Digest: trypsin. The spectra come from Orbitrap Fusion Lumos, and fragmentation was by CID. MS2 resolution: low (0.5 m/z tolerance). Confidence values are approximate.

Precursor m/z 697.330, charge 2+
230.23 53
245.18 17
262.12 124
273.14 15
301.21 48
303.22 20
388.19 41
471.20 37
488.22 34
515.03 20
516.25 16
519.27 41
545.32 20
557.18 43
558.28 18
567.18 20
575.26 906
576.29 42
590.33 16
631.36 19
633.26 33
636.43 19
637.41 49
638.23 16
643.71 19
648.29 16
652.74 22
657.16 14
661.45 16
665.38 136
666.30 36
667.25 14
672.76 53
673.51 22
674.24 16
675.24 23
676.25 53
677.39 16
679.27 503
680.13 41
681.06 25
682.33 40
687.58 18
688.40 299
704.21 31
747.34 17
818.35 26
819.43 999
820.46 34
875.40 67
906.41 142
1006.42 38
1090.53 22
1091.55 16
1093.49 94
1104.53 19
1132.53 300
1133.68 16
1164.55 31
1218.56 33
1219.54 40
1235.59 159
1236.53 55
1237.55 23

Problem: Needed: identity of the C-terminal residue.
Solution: Residue: arginine (R).

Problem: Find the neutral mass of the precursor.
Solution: 1392.645 Da, i.e. (m/z − 1.00728) × 2.

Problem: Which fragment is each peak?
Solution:
262.12,y2
301.21,b1
388.19,b2
471.20,y4-NH3
488.22,y4
519.27,b3
557.18,y5-H2O
575.26,y5
576.29,b4
688.40,parent-H2O++
704.21,b5
818.35,y7
819.43,b6
820.46,b6 iso1
875.40,y8
906.41,b7
1006.42,y9
1093.49,y10
1132.53,b9
1133.68,b9 iso1
1219.54,b10

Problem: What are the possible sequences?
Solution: [TMT6plex]-ASMGQDSPESR (very high)

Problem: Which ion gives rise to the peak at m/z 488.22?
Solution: At m/z 488.22 the ion is y4, which denotes the last 4 residues (PESR), charge 1+.

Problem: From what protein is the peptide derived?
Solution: Plexin domain containing 2 (Plxdc2, A0ABK0LUU7), residues 92 to 102.

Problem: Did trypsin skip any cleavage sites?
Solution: None were missed.

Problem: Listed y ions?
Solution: y2, y4, y5, y7, y8, y9 and y10.